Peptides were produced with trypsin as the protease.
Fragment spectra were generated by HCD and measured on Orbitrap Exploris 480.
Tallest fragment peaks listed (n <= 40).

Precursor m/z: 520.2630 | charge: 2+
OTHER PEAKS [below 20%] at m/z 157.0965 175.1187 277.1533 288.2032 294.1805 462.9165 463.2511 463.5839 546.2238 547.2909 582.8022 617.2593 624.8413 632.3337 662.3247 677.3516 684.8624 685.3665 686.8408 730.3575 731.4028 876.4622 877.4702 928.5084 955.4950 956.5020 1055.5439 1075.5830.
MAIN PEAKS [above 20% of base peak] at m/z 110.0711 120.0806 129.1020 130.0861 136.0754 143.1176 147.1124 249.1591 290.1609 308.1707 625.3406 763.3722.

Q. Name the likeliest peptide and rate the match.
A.
1. YITSGHYAK - 98%

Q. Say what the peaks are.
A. {"y1 +K": 147.1124, "y6": 662.3247, "y7 +T": 763.3722, "y8 +I": 876.4622, "b2 +YI": 277.1533, "y1-H2O": 129.1020, "y1-NH3": 130.0861, "a2": 249.1591, "Imm-H": 110.0711, "Imm-Y": 136.0754, "y8+i": 877.4702}